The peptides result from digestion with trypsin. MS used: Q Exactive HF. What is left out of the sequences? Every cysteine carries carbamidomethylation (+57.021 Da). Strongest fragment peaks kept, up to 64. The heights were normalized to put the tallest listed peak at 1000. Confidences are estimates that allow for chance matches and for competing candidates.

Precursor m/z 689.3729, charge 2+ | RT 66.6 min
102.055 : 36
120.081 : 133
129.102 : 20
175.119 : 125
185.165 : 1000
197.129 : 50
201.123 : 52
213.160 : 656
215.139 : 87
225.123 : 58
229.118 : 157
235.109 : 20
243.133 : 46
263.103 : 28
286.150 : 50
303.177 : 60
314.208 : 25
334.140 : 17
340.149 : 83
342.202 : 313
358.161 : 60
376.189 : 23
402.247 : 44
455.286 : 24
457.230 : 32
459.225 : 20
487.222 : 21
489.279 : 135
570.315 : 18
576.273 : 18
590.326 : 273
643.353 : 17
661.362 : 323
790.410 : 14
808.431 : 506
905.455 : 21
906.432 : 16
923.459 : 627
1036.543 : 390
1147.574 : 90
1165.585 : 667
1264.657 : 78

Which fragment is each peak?
- y1, 175.119
- y2, 303.177
- y3, 402.247
- y4, 489.279
- y5, 590.326
- y6, 661.362
- y7, 808.431
- y8, 923.459
- y9, 1036.543
- y10, 1165.585
- y11, 1264.657
- b2, 213.160
- b3, 342.202
- b4, 455.286
- b5, 570.315
- y2-NH3, 286.150
- y6-H2O, 643.353
- y8-H2O, 905.455
- y8-NH3, 906.432
- y10-H2O, 1147.574
- a2, 185.165
- a3, 314.208
- int(VE-CO), 201.123
- int(EL-CO), 215.139
- int(EL-H2O), 225.123
- int(VE), 229.118
- int(DF-CO), 235.109
- int(EL), 243.133
- int(DF), 263.103
- int(DFA), 334.140
- int(ELD-H2O), 340.149
- int(ELD), 358.161
- int(LDF), 376.189
- int(VELD), 457.230
- imm(E), 102.055
- imm(F), 120.081

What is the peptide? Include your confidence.
IVELDFATSVQR
Reliability: 99%
Alternative assignments: nothing close

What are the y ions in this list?
y1, y2, y3, y4, y5, y6, y7, y8, y9, y10 and y11.

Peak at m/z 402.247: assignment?
The identity of the m/z 402.247 peak is y3: the last 3 residues (VQR), charge 1+.

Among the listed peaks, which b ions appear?
b2, b3, b4 and b5.

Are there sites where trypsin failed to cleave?
Count: 0.